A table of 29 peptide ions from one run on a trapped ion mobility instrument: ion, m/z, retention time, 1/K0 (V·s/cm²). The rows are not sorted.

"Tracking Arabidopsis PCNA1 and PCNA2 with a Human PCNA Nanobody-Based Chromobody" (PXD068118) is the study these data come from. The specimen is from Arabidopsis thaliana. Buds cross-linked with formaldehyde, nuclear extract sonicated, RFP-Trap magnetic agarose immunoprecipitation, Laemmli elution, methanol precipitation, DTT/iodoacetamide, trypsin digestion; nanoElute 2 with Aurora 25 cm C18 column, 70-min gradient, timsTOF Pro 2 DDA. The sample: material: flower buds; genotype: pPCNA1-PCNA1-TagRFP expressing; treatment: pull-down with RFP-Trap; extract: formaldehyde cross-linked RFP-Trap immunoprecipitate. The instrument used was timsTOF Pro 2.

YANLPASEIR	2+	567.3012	27.0	0.876
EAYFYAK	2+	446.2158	22.0	0.802
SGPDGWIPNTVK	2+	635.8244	40.6	0.908
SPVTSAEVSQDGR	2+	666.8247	13.9	0.929
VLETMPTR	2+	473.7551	19.3	0.814
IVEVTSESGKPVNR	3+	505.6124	14.5	0.853
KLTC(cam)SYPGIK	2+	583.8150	18.1	0.920
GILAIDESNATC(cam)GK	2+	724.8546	34.2	1.017
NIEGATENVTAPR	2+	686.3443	19.5	0.937
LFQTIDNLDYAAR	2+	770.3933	52.3	1.032
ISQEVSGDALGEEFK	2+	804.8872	38.9	1.045
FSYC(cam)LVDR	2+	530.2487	35.4	0.857
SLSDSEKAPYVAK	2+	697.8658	16.3	1.008
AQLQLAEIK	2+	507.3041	36.1	0.870
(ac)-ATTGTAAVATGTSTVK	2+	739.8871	24.2	1.101
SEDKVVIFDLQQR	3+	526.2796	46.5	0.768
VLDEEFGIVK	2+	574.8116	45.8	0.895
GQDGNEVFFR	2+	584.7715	31.8	0.889
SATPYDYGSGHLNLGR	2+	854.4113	31.1	1.075
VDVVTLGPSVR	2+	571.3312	39.1	0.896
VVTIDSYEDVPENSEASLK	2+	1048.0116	43.3	1.176
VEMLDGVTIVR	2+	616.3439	52.5	0.923
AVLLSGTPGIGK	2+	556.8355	39.4	0.879
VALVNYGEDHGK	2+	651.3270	19.4	0.959
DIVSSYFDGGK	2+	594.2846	45.3	0.888
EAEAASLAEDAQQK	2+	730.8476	18.0	0.977
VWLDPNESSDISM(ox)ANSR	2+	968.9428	38.5	1.120
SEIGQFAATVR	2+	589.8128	35.8	0.903
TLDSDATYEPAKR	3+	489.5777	14.2	0.814